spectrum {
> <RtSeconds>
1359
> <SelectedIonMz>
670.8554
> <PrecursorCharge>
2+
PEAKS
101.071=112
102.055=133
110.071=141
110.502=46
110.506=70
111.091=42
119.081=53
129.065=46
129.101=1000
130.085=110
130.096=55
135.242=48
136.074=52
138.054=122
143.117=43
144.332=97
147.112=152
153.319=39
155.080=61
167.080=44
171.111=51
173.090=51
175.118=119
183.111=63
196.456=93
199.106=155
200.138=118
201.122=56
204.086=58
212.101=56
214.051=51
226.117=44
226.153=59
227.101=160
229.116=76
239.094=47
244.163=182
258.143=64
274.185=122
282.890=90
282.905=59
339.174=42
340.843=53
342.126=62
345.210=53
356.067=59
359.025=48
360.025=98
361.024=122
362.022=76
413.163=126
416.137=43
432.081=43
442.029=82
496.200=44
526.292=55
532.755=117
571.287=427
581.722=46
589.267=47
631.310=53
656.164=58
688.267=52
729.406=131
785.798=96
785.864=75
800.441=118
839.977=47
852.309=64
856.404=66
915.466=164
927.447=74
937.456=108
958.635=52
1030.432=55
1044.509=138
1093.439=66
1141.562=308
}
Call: AKPEDAPSVTTPK [very high]
Elemental formula: C58H97N15O21
Monoisotopic mass: 1339.6983 Da
Backbone bonds with an ion: 8 of 12
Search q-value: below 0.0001
Protein match: RB binding protein 6, ubiquitin ligase (RBBP6, A0A671V6H2)
Protein positions: 845-857
Precursor neutral mass: 1339.696 Da
Order taken from the database: A1-K2, P7-T10
Peak identities:
imm E	102.055
y(1)-H2O	129.101
y(1)-NH3	130.085
y(1)	147.112
b(2)-NH3	183.111
b(2)	200.138
y(2)-H2O	226.153
y(2)	244.163
internal PED	342.126
y(3)	345.210
internal PEDA	413.163
y(11) 2+	571.287
y(7)	729.406
y(8)	800.441
y(9)	915.466
y(10)	1044.509
y(11)	1141.562

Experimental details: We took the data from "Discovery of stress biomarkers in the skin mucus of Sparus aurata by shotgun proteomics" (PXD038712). The biological material was derived from Sparus aurata. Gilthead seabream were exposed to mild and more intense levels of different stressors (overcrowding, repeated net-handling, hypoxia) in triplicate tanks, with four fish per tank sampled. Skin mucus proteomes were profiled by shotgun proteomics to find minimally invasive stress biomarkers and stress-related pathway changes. The peptides come from proteins digested with trypsin. Tandem mass spectra were obtained on Q Exactive.